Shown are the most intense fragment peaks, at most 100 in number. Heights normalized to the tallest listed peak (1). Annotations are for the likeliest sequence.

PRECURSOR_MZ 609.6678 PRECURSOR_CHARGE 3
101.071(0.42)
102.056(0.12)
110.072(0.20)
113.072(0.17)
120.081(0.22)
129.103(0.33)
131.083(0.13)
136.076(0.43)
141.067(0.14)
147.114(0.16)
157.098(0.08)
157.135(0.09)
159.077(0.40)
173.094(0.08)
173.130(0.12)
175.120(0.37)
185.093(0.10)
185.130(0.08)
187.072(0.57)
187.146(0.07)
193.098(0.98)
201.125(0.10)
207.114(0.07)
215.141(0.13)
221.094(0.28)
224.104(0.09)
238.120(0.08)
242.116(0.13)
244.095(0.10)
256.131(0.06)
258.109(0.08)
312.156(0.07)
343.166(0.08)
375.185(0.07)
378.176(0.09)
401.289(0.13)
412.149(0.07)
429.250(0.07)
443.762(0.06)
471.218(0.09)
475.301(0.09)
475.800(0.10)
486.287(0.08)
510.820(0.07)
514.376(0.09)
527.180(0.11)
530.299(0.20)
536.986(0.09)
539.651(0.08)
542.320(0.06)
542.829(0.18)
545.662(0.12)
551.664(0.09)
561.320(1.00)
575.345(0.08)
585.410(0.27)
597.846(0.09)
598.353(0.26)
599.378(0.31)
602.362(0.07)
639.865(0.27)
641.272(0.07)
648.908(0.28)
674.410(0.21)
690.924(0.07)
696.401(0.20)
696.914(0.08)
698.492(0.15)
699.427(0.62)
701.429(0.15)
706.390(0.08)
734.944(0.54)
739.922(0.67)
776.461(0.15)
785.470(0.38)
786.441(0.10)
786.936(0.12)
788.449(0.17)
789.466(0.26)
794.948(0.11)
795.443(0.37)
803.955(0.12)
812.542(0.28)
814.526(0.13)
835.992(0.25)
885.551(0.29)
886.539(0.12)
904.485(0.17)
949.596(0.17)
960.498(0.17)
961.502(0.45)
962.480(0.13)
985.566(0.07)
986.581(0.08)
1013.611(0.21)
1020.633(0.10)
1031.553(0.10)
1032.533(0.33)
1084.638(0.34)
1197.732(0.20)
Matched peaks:
ion	m/z
y1	175.120
y3	401.289
y4	514.376
y5	585.410
y6	698.492
y7	812.542
y8	949.596
y8(2+)	475.301
y9	1020.633
y9(2+)	510.820
y10(2+)	575.345
y11(2+)	639.865
y12(2+)	696.401
y13(2+)	739.922
y14(2+)	803.955
b2	221.094
y14-18(2+)	794.948
y14-17(2+)	795.443
a2	193.098
immonium Q	101.071
immonium E	102.056
immonium H	110.072
immonium Y	136.076
y8(2+) isotope	475.800
Best match: GYQSLEEAHNIAILLR, confident
Calculated monoisotopic mass: 1825.9686 Da
Mass error: +7.1 ppm
Share of listed intensity explained: 31%
Bond coverage: 13 of 15
Termini: one end was not made by the enzyme
Stretches of unproven order: G1-Y2

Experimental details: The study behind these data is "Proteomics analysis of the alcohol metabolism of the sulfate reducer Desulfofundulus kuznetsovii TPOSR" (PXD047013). The sample was taken from Desulfofundulus sp. TPOSR. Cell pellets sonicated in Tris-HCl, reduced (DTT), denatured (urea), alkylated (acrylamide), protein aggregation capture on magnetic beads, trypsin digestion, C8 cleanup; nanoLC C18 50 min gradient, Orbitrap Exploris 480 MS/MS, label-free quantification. Recorded for this sample: strain: TPOSR (DSM 110707); genome: GCF_011393055.1; material: cells; treatment: lactate (20 mM) as electron donor; time: mid-exponential phase. Enzyme used for proteolysis: trypsin. Acquired on Orbitrap Exploris 480 with HCD.